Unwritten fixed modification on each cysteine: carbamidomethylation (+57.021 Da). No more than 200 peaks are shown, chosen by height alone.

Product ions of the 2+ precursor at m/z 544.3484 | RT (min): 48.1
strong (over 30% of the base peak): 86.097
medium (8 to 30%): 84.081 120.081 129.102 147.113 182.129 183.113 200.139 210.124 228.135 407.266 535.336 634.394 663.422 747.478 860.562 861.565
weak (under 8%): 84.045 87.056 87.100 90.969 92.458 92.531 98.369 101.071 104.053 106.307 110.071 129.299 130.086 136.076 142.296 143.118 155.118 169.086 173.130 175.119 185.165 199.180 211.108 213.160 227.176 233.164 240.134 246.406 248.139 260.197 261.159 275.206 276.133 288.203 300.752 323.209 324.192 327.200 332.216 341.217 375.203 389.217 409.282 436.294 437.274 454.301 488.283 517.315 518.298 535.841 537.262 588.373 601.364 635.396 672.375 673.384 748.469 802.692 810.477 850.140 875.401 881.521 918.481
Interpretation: QVIIVQFLK
Match probability: 99%
Lower-ranked matches: none close
Molecular formula: C53H90N12O12 | Error: +2.0 ppm | Bonds covered: 6 of 8 | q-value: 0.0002 | Protein's organism: Anaerostipes caccae | Precursor neutral mass: 1086.682 Da | Order not fixed by the main ion series: Q1-V2, V5-Q6
Ion assignments:
Imm-Q-NH3	84.045
Imm-K-NH3	84.081
Imm-L/I	86.097
Imm-L/I isotope	87.100
a1	101.071
Imm-F	120.081
y1-H2O	129.102
y1-NH3	130.086
y1	147.113
internal-VI-CO	185.165
internal-II-CO	199.180
a2	200.139
b2-H2O	210.124
b2-NH3	211.108
internal-VI	213.160
internal-II	227.176
b2	228.135
internal-FL-CO	233.164
internal-QF-CO	248.139
y2	260.197
internal-FL	261.159
internal-QF	276.133
b3-H2O	323.209
b3-NH3	324.192
b3	341.217
internal-VQF	375.203
internal-QFL	389.217
y3	407.266
b4-H2O	436.294
b4-NH3	437.274
b4	454.301
y4-H2O	517.315
y4-NH3	518.298
parent-H2O++	535.336
parent-H2O++ isotope	535.841
y5	634.394
y5 isotope	635.396
b6-H2O	663.422
y6	747.478
y7	860.562
y7 isotope	861.565

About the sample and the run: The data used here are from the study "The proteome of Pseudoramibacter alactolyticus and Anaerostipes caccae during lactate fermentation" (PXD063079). Species listed for the study: Anaerostipes caccae and Pseudoramibacter alactolyticus. Recorded for this sample: material: cells; time: mid-exponential phase. The proteins underwent trypsin digestion. These are HCD spectra acquired on Q Exactive.